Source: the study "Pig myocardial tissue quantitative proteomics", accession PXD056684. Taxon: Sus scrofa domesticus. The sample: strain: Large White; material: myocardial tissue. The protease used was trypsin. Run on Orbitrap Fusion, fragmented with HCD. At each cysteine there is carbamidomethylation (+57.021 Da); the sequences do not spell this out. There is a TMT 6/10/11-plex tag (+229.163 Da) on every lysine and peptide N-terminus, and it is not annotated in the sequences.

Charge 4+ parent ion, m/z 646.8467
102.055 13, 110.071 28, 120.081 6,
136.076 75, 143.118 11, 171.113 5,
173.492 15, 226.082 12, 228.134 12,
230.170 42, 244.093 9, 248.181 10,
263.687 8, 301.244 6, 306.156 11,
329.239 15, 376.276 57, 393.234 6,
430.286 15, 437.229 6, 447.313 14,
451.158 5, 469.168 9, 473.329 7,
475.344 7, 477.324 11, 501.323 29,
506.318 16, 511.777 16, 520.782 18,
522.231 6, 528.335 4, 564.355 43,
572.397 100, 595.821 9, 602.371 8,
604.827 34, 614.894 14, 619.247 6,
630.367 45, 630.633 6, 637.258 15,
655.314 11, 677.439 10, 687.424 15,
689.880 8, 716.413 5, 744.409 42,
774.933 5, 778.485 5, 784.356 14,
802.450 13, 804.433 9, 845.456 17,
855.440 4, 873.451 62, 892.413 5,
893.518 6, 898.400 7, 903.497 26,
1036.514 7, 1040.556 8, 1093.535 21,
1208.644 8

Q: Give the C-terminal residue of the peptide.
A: Lysine, symbol K.

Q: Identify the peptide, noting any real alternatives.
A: VTAENEYGIGLPAHTDDPVK (confidence 99%)

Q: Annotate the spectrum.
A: 572.40: y3; 136.08: imm. Y; 873.45: b6; 376.28: y1; 630.37: b4; 744.41: b5; 230.17: intact tag; 604.83: y9++; 501.32: b3; 110.07: imm. H; 903.50: y6; 1093.54: b8; 520.78: y7++; 845.46: a6; 511.78: y7-H2O++; 430.29: b2; 687.42: y4; 637.26: internal PAHTDD; 329.24: b1; 102.06: imm. E; 802.45: y5; 226.08: internal EN-H2O; 228.13: internal GIG; 143.12: internal GI-CO; 306.16: internal PAH; 595.82: y9-H2O++; 469.17: internal HTDD; 244.09: internal EN; 1040.56: y7; 1208.64: y9; 602.37: a4; 689.88: y11++; 473.33: a3; 1036.51: b7; 475.34: y2; 301.24: a1; 522.23: internal PAHTD; 716.41: a5; 171.11: internal GI; 774.93: y13++; 855.44: b6-H2O

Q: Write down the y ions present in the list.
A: y1, y2, y3, y4, y5, y6, y7, y9, y11 and y13.